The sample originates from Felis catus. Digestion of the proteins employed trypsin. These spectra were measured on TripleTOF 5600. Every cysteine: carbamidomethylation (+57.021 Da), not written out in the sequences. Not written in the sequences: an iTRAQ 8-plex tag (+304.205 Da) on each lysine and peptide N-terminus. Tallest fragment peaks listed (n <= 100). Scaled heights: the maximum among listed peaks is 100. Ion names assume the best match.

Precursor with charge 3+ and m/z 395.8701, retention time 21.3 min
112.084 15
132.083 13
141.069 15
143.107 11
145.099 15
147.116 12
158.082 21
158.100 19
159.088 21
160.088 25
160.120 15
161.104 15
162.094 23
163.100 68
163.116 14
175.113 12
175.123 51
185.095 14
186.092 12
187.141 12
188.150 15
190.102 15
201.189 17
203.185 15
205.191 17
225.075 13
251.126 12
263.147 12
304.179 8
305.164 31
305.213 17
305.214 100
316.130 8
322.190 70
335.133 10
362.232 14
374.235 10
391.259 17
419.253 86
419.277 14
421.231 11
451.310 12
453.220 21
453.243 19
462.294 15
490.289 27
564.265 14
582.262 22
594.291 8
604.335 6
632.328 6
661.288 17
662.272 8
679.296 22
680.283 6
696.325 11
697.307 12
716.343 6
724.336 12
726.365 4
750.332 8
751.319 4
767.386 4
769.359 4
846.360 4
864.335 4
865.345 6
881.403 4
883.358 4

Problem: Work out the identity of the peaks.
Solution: 305.164 [y2-NH3]; 305.213 [cleaved tag]; 322.190 [y2]; 391.259 [a1]; 419.253 [b1]; 453.220 [y3]; 462.294 [a2]; 490.289 [b2]; 564.265 [y4-H2O]; 582.262 [y4]; 604.335 [b3]; 679.296 [y5-NH3]; 696.325 [y5]; 716.343 [b4-NH3]; 750.332 [y6-NH3]

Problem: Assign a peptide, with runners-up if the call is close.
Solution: NANEMFR (prob. 98%)

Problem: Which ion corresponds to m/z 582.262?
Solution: The ion y4 accounts for m/z 582.262: the last 4 residues (EMFR), charge 1+.

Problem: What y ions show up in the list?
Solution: y2, y3, y4 and y5.

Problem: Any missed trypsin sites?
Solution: Zero missed sites.